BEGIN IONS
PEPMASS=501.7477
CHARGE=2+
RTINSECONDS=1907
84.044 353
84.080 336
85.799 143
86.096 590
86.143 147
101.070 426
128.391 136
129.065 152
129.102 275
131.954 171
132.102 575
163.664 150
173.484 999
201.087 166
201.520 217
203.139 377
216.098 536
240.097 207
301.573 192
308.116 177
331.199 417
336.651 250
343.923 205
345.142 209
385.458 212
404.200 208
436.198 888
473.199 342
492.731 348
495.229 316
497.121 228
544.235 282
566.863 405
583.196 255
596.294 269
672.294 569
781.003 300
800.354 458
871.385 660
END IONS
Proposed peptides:
1. SQEQAQQAL - very high
Share of listed intensity explained: 44% | Cleavages seen: 7 of 8 | Protein match: Peroxynitrite isomerase THAP4 (THAP4, Q8WY91) | Position in protein: 163-171 | Taxon: Homo sapiens | Observed mass: 1001.481 Da | Stretches of unproven order: S1-Q2
Labelled peaks: {"Imm-E-H2O": 84.044, "Imm-L/I": 86.096, "Imm-Q": 101.070, "y(1)": 132.102, "y(2)": 203.139, "b(2)": 216.098, "y(3)": 331.199, "b(3)": 345.142, "b(4)": 473.199, "b(5)": 544.235, "b(6)": 672.294, "b(7)": 800.354, "b(8)": 871.385}

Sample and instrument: Source organism: Homo sapiens. Sample conditions: run type: fraction series; strain: SK-N-MC expressing HLA-A*02:01; material: cells; health: Ewing sarcoma; treatment: untreated; extract: HLA class I peptides (bb7.2 immunoprecipitation); fraction: 9. The peptides were not produced by a protease digestion step. Instrument used: Orbitrap Fusion.